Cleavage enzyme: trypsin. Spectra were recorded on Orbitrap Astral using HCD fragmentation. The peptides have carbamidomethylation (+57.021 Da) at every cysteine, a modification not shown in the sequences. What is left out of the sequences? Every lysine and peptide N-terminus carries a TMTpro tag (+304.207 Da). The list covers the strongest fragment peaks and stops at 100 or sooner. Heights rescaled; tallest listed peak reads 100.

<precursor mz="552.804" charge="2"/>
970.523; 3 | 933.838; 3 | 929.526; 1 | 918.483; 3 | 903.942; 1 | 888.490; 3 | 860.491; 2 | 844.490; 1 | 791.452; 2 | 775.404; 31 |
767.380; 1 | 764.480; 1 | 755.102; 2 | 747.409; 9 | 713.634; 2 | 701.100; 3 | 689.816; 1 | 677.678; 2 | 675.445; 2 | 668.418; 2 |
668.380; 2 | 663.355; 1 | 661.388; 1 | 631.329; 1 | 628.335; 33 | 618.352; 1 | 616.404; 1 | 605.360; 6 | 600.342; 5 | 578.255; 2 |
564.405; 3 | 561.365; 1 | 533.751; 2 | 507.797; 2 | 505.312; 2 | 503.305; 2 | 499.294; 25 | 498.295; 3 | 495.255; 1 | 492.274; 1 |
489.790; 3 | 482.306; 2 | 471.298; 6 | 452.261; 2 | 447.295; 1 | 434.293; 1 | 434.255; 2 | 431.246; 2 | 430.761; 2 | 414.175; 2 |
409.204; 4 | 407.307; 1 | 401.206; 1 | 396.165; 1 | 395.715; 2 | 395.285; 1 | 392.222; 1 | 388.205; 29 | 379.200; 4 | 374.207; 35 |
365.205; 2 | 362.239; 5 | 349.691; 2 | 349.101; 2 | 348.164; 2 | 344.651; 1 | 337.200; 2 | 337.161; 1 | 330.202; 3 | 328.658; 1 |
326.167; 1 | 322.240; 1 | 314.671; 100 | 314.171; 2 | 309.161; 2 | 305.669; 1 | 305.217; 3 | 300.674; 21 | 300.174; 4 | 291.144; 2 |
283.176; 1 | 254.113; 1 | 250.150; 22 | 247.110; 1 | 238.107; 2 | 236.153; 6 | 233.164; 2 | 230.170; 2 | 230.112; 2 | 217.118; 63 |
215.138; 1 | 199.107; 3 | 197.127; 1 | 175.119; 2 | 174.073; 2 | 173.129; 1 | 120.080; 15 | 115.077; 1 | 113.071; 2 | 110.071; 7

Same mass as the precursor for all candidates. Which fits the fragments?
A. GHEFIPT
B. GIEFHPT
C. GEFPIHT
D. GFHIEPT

GHEFIPT, option A.

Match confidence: fairly confident, 85%
Peak assignments:
immonium H	110.071
immonium F	120.080
y2-18	199.107
y2	217.118
y3	330.202
b1	362.239
b4-18^2	379.200
b4^2	388.205
HEF-18 internal	396.165
HEF internal	414.175
a2	471.298
b2	499.294
a3	600.342
b3	628.335
a4	747.409
b4	775.404
a5	860.491
b5	888.490